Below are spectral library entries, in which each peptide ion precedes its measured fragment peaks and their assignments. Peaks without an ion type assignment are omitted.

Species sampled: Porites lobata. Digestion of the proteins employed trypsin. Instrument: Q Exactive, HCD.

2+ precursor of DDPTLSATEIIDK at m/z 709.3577
MZ 129.10; abundance 16; ann y1-H2O+
MZ 130.09; abundance 8; ann y1-NH3+
MZ 147.11; abundance 24; ann y1+
MZ 171.11; abundance 40; ann PT-CO internal
MZ 173.13; abundance 13; ann LS-CO internal
MZ 181.10; abundance 54; ann PT-H2O internal
MZ 197.13; abundance 7; ann TL-H2O internal
MZ 199.11; abundance 55; ann PT internal
MZ 201.12; abundance 15; ann LS internal
MZ 203.07; abundance 13; ann a2+
MZ 215.14; abundance 9; ann TL internal
MZ 231.06; abundance 15; ann b2+
MZ 262.14; abundance 35; ann y2+
MZ 294.18; abundance 24; ann PTL-H2O internal
MZ 312.19; abundance 8; ann PTL internal
MZ 328.11; abundance 10; ann b3+
MZ 375.22; abundance 25; ann y3+
MZ 389.17; abundance 8; ann SATE internal
MZ 399.22; abundance 6; ann PTLS internal
MZ 411.15; abundance 41; ann b4-H2O+
MZ 429.16; abundance 16; ann b4+
MZ 488.31; abundance 15; ann y4+
MZ 524.23; abundance 16; ann b5-H2O+
MZ 542.25; abundance 10; ann b5+
MZ 585.32; abundance 11; ann y11-H2O++
MZ 594.33; abundance 66; ann y11++
MZ 617.35; abundance 6; ann y5+
MZ 718.40; abundance 21; ann y6+
MZ 789.43; abundance 29; ann y7+
MZ 876.47; abundance 100; ann y8+
MZ 989.55; abundance 45; ann y9+
MZ 1090.60; abundance 23; ann y10+
MZ 1187.65; abundance 9; ann y11+
Confidence: high, 99%

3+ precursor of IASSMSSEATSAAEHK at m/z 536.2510
MZ 129.10; abundance 16; ann y1-H2O+
MZ 130.09; abundance 7; ann y1-NH3+
MZ 131.08; abundance 5; ann AS-CO internal
MZ 143.08; abundance 11; ann AA internal
MZ 147.08; abundance 9; ann SS-CO internal
MZ 147.11; abundance 21; ann y1+
MZ 157.06; abundance 5; ann SS-H2O internal
MZ 157.13; abundance 100; ann a2+
MZ 159.08; abundance 6; ann AS internal
MZ 175.07; abundance 14; ann SS internal
MZ 185.13; abundance 72; ann b2+
MZ 189.09; abundance 5; ann TS internal
MZ 191.08; abundance 12; ann SM-CO internal
MZ 199.07; abundance 7; ann SE-H2O internal
MZ 217.08; abundance 7; ann SE internal
MZ 219.08; abundance 16; ann SM internal
MZ 228.10; abundance 17; ann ASS-H2O internal
MZ 246.11; abundance 7; ann ASS internal
MZ 266.16; abundance 17; ann y2-H2O+
MZ 272.16; abundance 5; ann b3+
MZ 284.17; abundance 38; ann y2+
MZ 286.10; abundance 9; ann SSE-H2O internal
MZ 288.10; abundance 21; ann SSM-H2O internal
MZ 304.11; abundance 5; ann SSE internal
MZ 306.11; abundance 11; ann SSM internal
MZ 321.66; abundance 5; ann y6++
MZ 372.19; abundance 6; ann y7++
MZ 393.14; abundance 7; ann SSMS internal
MZ 395.20; abundance 9; ann y3-H2O+
MZ 413.21; abundance 9; ann y3+
MZ 484.25; abundance 19; ann y4+
MZ 555.29; abundance 20; ann y5+
MZ 559.26; abundance 19; ann y11++
MZ 615.78; abundance 7; ann y12-H2O++
MZ 624.78; abundance 12; ann y12++
MZ 642.32; abundance 40; ann y6+
MZ 668.30; abundance 11; ann y13++
MZ 711.81; abundance 18; ann y14++
MZ 738.32; abundance 7; ann y15-H2O++
MZ 743.37; abundance 50; ann y7+
MZ 747.33; abundance 9; ann y15++
MZ 796.39; abundance 9; ann y8-H2O+
MZ 814.40; abundance 47; ann y8+
MZ 925.44; abundance 7; ann y9-H2O+
MZ 943.45; abundance 24; ann y9+
MZ 1012.47; abundance 6; ann y10-H2O+
MZ 1030.48; abundance 31; ann y10+
MZ 1099.50; abundance 10; ann y11-H2O+
MZ 1117.51; abundance 41; ann y11+
Confidence: high, 99%

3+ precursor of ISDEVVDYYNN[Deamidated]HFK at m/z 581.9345
MZ 120.08; abundance 27; ann imm. F
MZ 129.10; abundance 17; ann y1-H2O+
MZ 130.09; abundance 12; ann y1-NH3+
MZ 136.08; abundance 100; ann imm. Y
MZ 147.11; abundance 16; ann y1+
MZ 173.13; abundance 35; ann a2+
MZ 175.07; abundance 10; ann SD-CO internal
MZ 183.11; abundance 11; ann b2-H2O+
MZ 201.12; abundance 41; ann b2+
MZ 203.07; abundance 34; ann SD internal
MZ 217.08; abundance 14; ann DE-CO internal
MZ 229.12; abundance 17; ann EV internal
MZ 245.08; abundance 58; ann DE internal
MZ 277.15; abundance 8; ann y2-NH3+
MZ 285.13; abundance 9; ann HF internal
MZ 294.18; abundance 21; ann y2+
MZ 314.10; abundance 8; ann SDE-H2O internal
MZ 314.17; abundance 7; ann VVD internal
MZ 316.15; abundance 8; ann b3+
MZ 332.11; abundance 67; ann SDE internal
MZ 344.14; abundance 28; ann DEV internal
MZ 367.14; abundance 7; ann NN[Deamidated]H internal
MZ 431.18; abundance 40; ann SDEV internal
MZ 431.24; abundance 45; ann y3+
MZ 445.19; abundance 8; ann b4+
MZ 528.26; abundance 8; ann y4-H2O+
MZ 544.26; abundance 7; ann b5+
MZ 546.27; abundance 21; ann y4+
MZ 660.31; abundance 28; ann y5+
MZ 823.37; abundance 30; ann y6+
MZ 986.44; abundance 21; ann y7+
MZ 1083.45; abundance 14; ann y8-H2O+
MZ 1101.46; abundance 37; ann y8+
MZ 1182.52; abundance 8; ann y9-H2O+
MZ 1200.53; abundance 26; ann y9+
Confidence: fairly high, 95%
Other candidates: ISDEVVDYYN[Deamidated]NHFK - very low, 5%

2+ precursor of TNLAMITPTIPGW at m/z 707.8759
MZ 127.09; abundance 4; ann PG-CO internal
MZ 155.08; abundance 29; ann PG internal
MZ 159.09; abundance 8; ann imm. W
MZ 171.11; abundance 2; ann TP-CO internal
MZ 181.10; abundance 3; ann TP-H2O internal
MZ 183.15; abundance 3; ann IP-CO internal
MZ 187.14; abundance 2; ann IT-CO internal
MZ 199.11; abundance 4; ann TP internal
MZ 205.10; abundance 17; ann y1+
MZ 211.14; abundance 3; ann IP internal
MZ 215.14; abundance 4; ann IT internal
MZ 216.10; abundance 10; ann b2+
MZ 228.13; abundance 4; ann NL internal
MZ 262.12; abundance 22; ann y2+
MZ 282.14; abundance 5; ann TPT-H2O internal
MZ 294.18; abundance 4; ann ITP-H2O internal
MZ 299.17; abundance 4; ann NLA internal
MZ 300.16; abundance 3; ann TPT internal
MZ 312.19; abundance 2; ann ITP internal
MZ 316.17; abundance 2; ann LAM internal
MZ 329.18; abundance 10; ann b3+
MZ 341.16; abundance 3; ann y3-H2O+
MZ 346.18; abundance 2; ann MIT internal
MZ 359.17; abundance 100; ann y3+
MZ 382.21; abundance 3; ann b4-H2O+
MZ 383.19; abundance 4; ann b4-NH3+
MZ 400.22; abundance 8; ann b4+
MZ 413.24; abundance 8; ann ITPT internal
MZ 417.22; abundance 2; ann AMIT internal
MZ 430.21; abundance 2; ann NLAM internal
MZ 472.26; abundance 3; ann y4+
MZ 513.25; abundance 4; ann b5-H2O+
MZ 514.23; abundance 4; ann b5-NH3+
MZ 531.26; abundance 9; ann b5+
MZ 627.32; abundance 4; ann b6-NH3+
MZ 644.34; abundance 6; ann b6+
MZ 670.36; abundance 3; ann y6+
MZ 745.39; abundance 4; ann b7+
MZ 771.40; abundance 5; ann y7+
Confidence: high, 99%

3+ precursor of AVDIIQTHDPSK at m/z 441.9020
MZ 101.07; abundance 2; ann imm. Q
MZ 110.07; abundance 2; ann imm. H
MZ 129.10; abundance 8; ann y1-H2O+
MZ 130.09; abundance 5; ann y1-NH3+
MZ 143.12; abundance 100; ann a2+
MZ 147.11; abundance 11; ann y1+
MZ 171.11; abundance 24; ann b2+
MZ 185.09; abundance 2; ann PS internal
MZ 201.12; abundance 46; ann DI-CO internal
MZ 215.10; abundance 2; ann y4-NH3++
MZ 216.13; abundance 3; ann y2-H2O+
MZ 229.12; abundance 25; ann DI internal
MZ 234.14; abundance 6; ann y2+
MZ 239.11; abundance 2; ann TH internal
MZ 242.15; abundance 6; ann IQ internal
MZ 253.09; abundance 5; ann HD internal
MZ 286.14; abundance 6; ann b3+
MZ 313.19; abundance 5; ann y3-H2O+
MZ 331.20; abundance 40; ann y3+
MZ 342.20; abundance 4; ann DII internal
MZ 354.14; abundance 8; ann THD internal
MZ 397.69; abundance 2; ann y7-H2O++
MZ 398.19; abundance 3; ann y7-NH3++
MZ 406.70; abundance 2; ann y7++
MZ 446.22; abundance 7; ann y4+
MZ 454.24; abundance 3; ann y8-H2O++
MZ 463.24; abundance 8; ann y8++
MZ 482.20; abundance 4; ann QTHD internal
MZ 519.78; abundance 3; ann y9++
MZ 577.30; abundance 6; ann y10++
MZ 583.28; abundance 4; ann y5+
MZ 684.33; abundance 15; ann y6+
MZ 794.38; abundance 5; ann y7-H2O+
MZ 795.37; abundance 8; ann y7-NH3+
MZ 812.39; abundance 8; ann y7+
MZ 907.46; abundance 2; ann y8-H2O+
MZ 925.47; abundance 10; ann y8+
Confidence: high, 99%